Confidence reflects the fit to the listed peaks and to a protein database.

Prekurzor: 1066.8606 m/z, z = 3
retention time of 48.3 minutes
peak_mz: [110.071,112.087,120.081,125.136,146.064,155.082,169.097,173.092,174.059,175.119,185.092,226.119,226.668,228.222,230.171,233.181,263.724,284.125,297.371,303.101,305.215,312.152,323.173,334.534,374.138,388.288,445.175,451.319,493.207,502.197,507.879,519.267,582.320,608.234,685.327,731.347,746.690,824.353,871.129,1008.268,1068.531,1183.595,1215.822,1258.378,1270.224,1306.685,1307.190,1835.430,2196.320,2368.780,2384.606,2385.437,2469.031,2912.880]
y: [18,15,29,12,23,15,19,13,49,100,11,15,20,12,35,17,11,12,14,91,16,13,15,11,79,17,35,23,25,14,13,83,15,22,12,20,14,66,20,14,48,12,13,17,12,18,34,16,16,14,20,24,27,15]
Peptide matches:
  [Acetyl]-MEAAGSPAATETGK[TMTpro]YIASTQRPDGTWR (very likely)
Modifications: acetylation on the N-terminus and a TMTpro tag on K14
Chemical formula: C131[13C]7H217N37[15N]2O46S
Theoretical neutral mass: 3197.5736 Da
Intensity explained: 39%
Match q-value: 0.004
Order not shown by the fragments: S6-R21, P22-D23, G24-W26
Ions assigned:
112.087	imm. R-NH3
146.064	a1
174.059	b1
175.119	y1
303.101	b2
305.215	whole tag
374.138	b3
445.175	b4
502.197	b5
519.267	y4
731.347	y6

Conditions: The sample was obtained from Homo sapiens. The sample: strain: LNCaP; material: nuclear lysate. Protein cleavage by trypsin. Spectra were acquired by HCD fragmentation; the instrument was Orbitrap Exploris 480.